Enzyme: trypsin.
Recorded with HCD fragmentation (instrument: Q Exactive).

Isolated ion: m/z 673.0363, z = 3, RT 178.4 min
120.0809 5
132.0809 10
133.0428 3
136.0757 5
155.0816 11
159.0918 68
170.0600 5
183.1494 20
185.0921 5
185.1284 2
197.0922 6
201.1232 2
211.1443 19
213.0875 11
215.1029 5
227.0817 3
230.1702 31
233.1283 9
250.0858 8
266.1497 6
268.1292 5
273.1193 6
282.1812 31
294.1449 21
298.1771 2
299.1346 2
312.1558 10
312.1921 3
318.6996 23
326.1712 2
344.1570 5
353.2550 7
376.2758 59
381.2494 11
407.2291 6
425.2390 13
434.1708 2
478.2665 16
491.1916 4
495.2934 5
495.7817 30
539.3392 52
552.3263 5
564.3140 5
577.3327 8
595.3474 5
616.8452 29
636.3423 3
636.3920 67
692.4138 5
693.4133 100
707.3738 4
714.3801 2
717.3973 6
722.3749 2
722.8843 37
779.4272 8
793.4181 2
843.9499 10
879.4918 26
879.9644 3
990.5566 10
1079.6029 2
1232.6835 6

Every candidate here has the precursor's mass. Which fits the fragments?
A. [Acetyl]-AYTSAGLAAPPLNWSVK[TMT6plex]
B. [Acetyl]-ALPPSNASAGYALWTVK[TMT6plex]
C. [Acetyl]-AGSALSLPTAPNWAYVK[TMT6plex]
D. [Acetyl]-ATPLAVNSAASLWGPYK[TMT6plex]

D
Matches (b and y ions) = 1 for A, 1 for B, 1 for C and 11 for D.

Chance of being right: 0.99
What each peak is: 376.2758 (y1) | 539.3392 (y2) | 636.3920 (y3) | 318.6996 (y3²⁺) | 693.4133 (y4) | 879.4918 (y5) | 1079.6029 (y7) | 215.1029 (b2) | 312.1558 (b3) | 425.2390 (b4) | 595.3474 (b6) | 197.0922 (b2-H2O) | 294.1449 (b3-H2O) | 407.2291 (b4-H2O) | 478.2665 (b5-H2O) | 577.3327 (b6-H2O) | 155.0816 (int. GP) | 183.1494 (int. PL-CO) | 185.1284 (int. LA) | 201.1232 (int. SL) | 211.1443 (int. PL) | 273.1193 (int. NSA) | 282.1812 (int. PLA) | 312.1921 (int. TPL) | 344.1570 (int. NSAA) | 381.2494 (int. PLAV) | 495.2934 (int. PLAVN) | 136.0757 (immonium Y) | 159.0918 (immonium W) | 230.1702 (tag ion)